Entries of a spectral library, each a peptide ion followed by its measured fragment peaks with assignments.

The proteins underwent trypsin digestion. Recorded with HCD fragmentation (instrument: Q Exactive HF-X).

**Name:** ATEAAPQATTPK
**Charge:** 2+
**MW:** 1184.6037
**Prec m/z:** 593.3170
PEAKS
[109.558,49],[110.073,137],[129.105,278] y1-H2O,[130.089,64] y1-NH3
[136.064,59],[145.030,44],[145.100,99] a2,[147.115,94] y1
[155.084,87] b2-H2O,[166.089,148],[173.095,108] b2,[175.121,53]
[186.126,49],[187.111,48],[199.183,1000],[204.137,227]
[217.318,129],[220.113,44],[226.122,72],[227.179,319]
[230.088,52],[244.169,49] y2,[267.114,84],[275.175,154]
[284.128,58] b3-H2O,[300.921,137],[300.962,95],[302.137,83] b3
[355.169,46] b4-H2O,[371.712,69] y7²⁺,[373.179,73] b4,[389.221,139]
[419.179,122],[426.204,76] b5-H2O,[500.258,68],[518.267,57]
[583.828,54],[620.770,122],[632.310,116],[652.772,214]
[685.778,55],[687.165,52],[694.287,75],[695.291,90]
[712.325,59],[726.298,163],[734.812,65],[742.422,346] y7
[743.830,214],[744.327,237],[775.830,241],[776.322,176]
[791.867,50],[800.368,70],[813.459,102] y8,[832.357,77]
[853.299,47],[884.501,143] y9,[923.415,77],[974.424,49]
[1013.538,62] y10,[1038.435,97],[1167.466,75]
Estimated confidence: very strong

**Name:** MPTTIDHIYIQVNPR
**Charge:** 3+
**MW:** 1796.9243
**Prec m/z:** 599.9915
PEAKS
[101.073,35] imm Q,[102.057,33],[104.055,163] imm M,[110.073,48] imm H
[120.083,36],[129.068,35],[129.104,29],[136.078,204] imm Y
[147.079,26],[171.115,32],[175.122,97] y1,[178.089,28]
[185.168,95],[213.163,91],[216.101,56],[223.111,1000]
[240.101,98],[251.106,342],[258.111,55],[272.175,37] y2
[288.208,77],[293.117,43],[327.135,55],[333.171,40]
[380.150,101],[386.219,31] y3,[394.215,29],[397.178,28]
[398.693,33] b7²⁺,[401.738,35],[411.230,41],[412.228,27]
[435.278,60],[485.288,65] y4,[492.300,490],[492.764,28]
[493.266,55],[528.276,28] int PTTID,[556.310,48] y14³⁺,[570.329,27] y9²⁺
[590.322,50],[595.242,29],[605.386,192],[613.350,108] y5
[665.337,56] int PTTIDH,[692.419,502],[726.435,97] y6,[734.912,49] y12²⁺
[785.435,95] y13²⁺,[796.374,41] b7,[799.443,32],[802.467,34]
[803.452,71],[820.477,427],[821.463,143],[822.455,100]
[833.960,127] y14²⁺,[889.501,192] y7,[931.511,78],[949.523,459]
[983.566,40],[984.523,55],[985.523,86],[1002.587,53] y8
Estimated confidence: very strong